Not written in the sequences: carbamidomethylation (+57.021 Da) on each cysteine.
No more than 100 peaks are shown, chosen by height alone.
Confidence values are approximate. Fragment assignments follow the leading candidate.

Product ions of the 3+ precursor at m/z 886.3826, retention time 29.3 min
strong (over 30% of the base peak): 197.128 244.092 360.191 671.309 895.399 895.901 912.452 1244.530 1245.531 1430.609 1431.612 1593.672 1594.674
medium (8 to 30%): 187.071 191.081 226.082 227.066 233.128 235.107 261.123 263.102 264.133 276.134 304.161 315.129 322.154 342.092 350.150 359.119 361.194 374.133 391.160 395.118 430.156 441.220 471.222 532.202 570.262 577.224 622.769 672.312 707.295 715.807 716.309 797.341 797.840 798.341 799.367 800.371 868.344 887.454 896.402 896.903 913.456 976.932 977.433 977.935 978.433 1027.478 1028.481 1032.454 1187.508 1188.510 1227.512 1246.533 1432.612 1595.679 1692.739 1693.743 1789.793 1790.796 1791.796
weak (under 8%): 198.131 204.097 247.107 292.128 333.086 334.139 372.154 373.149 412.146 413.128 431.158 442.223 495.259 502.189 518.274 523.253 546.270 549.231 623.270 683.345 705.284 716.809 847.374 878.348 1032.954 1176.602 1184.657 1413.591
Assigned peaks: 304.161 [y(2)+ +ER]; 441.220 [y(3)+ +H]; 570.262 [y(4)+ +E]; 671.309 [y(5)+ +T]; 799.367 [y(6)+ +Q]; 912.452 [y(7)+ +L]; 1027.478 [y(8)+ +D]; 1187.508 [y(9)+ +C]; 1244.530 [y(10)+ +G]; 622.769 [y(10)++]; 1430.609 [y(11)+ +W]; 715.807 [y(11)++]; 1593.672 [y(12)+ +Y]; 797.341 [y(12)++]; 1692.739 [y(13)+ +V]; 1789.793 [y(14)+ +P]; 895.399 [y(14)++]; 976.932 [y(15)++ +Y]; 187.071 [b(2)+ +AD]; 315.129 [b(3)+ +Q]; 430.156 [b(4)+ +D]; 577.224 [b(5)+ +F]; 705.284 [b(6)+ +Q]; 868.344 [b(7)+ +Y]; 707.295 [y(11)-NH3++]; 1032.454 [y(16)-NH3++]; 412.146 [b(4)-H2O+]; 413.128 [b(4)-NH3+]; 549.231 [a(5)+]; 197.128 [internal PV]; 233.128 [internal YP-CO]; 235.107 [internal DF-CO]; 244.092 [internal DQ]; 261.123 [internal YP]; 263.102 [internal DF]; 264.133 [internal QY-CO]; 276.134 [internal FQ]; 292.128 [internal QY]; 322.154 [internal YW-CO]; 333.086 [internal GCD]; 350.150 [internal YW]; 359.119 [internal DQD]; 360.191 [internal YPV]; 391.160 [internal QDF]; 523.253 [internal YPVY]; 546.270 [internal PVYW]; 198.131 [internal PV isotope]; 361.194 [internal YPV isotope]; 431.158 [b(4)+ isotope]; 442.223 [y(3)+ isotope]; 623.270 [y(10)++ isotope]; 672.312 [y(5)+ isotope]; 716.309 [y(11)++ isotope]; 716.809 [y(11)++ 2nd isotope]; 797.840 [y(12)++ isotope]; 798.341 [y(12)++ 2nd isotope]; 800.371 [y(6)+ isotope]; 895.901 [y(14)++ isotope]; 896.402 [y(14)++ 2nd isotope]; 896.903 [y(14)++ 3rd isotope]; 913.456 [y(7)+ isotope]; 977.433 [y(15)++ isotope]; 977.935 [y(15)++ 2nd isotope]; 978.433 [y(15)++ 3rd isotope]; 1028.481 [y(8)+ isotope]; 1032.954 [y(16)-NH3++ isotope]; 1188.510 [y(9)+ isotope]; 1245.531 [y(10)+ isotope]; 1246.533 [y(10)+ 2nd isotope]; 1431.612 [y(11)+ isotope]; 1432.612 [y(11)+ 2nd isotope]; 1594.674 [y(12)+ isotope]; 1595.679 [y(12)+ 2nd isotope]; 1693.743 [y(13)+ isotope]; 1790.796 [y(14)+ isotope]; 1791.796 [y(14)+ 2nd isotope]
ID: ADQDFQYPVYWGCDLQTEHER
Probability correct: 99%
Not ruled out: nothing close
Molecular formula: C117H161N31O39S; Monoisotopic mass: 2656.1289 Da; Intensity explained: 89%; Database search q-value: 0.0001; Observed mass: 2656.126 Da; Order taken from the database: A1-D2, E20-R21

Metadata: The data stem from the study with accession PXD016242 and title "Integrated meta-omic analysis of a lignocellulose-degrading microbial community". Conditions of this sample: organism: SEM1b microbial consortium (Ruminiclostridium thermocellum, Coprothermobacter proteolyticus, Methanothermobacter thermautotrophicus and others); material: cells from culture; medium: spruce cellulose medium; time: 18 h. The proteins were cleaved with trypsin. Note that the data were acquired on Q Exactive with HCD fragmentation.